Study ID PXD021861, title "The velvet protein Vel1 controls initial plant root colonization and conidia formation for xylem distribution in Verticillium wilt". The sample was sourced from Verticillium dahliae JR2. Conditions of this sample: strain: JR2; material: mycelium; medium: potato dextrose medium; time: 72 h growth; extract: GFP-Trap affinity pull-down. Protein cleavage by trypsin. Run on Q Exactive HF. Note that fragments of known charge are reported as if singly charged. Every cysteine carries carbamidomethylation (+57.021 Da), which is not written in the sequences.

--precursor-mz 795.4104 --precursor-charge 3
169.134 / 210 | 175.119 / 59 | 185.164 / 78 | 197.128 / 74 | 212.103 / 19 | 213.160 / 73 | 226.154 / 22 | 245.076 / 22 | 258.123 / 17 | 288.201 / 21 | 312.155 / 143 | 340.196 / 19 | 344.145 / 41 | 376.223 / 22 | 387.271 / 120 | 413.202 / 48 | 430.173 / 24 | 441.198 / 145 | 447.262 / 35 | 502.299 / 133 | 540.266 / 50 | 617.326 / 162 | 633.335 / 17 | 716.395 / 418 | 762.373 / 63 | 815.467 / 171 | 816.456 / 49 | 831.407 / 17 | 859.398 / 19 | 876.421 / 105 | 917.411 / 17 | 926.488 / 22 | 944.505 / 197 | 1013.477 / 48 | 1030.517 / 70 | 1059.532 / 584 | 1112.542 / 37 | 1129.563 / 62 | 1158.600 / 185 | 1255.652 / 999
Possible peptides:
1) VLYAWENPGVPVDEVVDDVLR (prob. 99%)
Mods: none | Calculated monoisotopic mass: 2383.2060 Da | Precursor mass error: +1.4 ppm | Bonds covered: 16 of 20 | Observed mass: 2383.209 Da | Order not fixed by the main ion series: V1-L2, E6-N7, P8-V10
Peak labels:
169.134 / 210 <VP-CO internal> | 175.119 / 59 <y1> | 185.164 / 78 <a2> | 197.128 / 74 <VP internal> | 212.103 / 19 <NP internal> | 213.160 / 73 <b2> | 226.154 / 22 <unassigned> | 245.076 / 22 <DE internal> | 258.123 / 17 <AW internal> | 288.201 / 21 <y2> | 312.155 / 143 <PVD internal> | 340.196 / 19 <unassigned> | 344.145 / 41 <VDE internal> | 376.223 / 22 <b3> | 387.271 / 120 <y3> | 413.202 / 48 <unassigned> | 430.173 / 24 <WEN internal> | 441.198 / 145 <PVDE internal> | 447.262 / 35 <b4> | 502.299 / 133 <y4> | 540.266 / 50 <PVDEV internal> | 617.326 / 162 <y5> | 633.335 / 17 <b5> | 716.395 / 418 <y6> | 762.373 / 63 <unassigned> | 815.467 / 171 <y7> | 816.456 / 49 <unassigned> | 831.407 / 17 <unassigned> | 859.398 / 19 <b7-NH3> | 876.421 / 105 <b7> | 917.411 / 17 <unassigned> | 926.488 / 22 <y8-H2O> | 944.505 / 197 <y8> | 1013.477 / 48 <b9-NH3> | 1030.517 / 70 <unassigned> | 1059.532 / 584 <y9> | 1112.542 / 37 <b10-NH3> | 1129.563 / 62 <b10> | 1158.600 / 185 <y10> | 1255.652 / 999 <y11>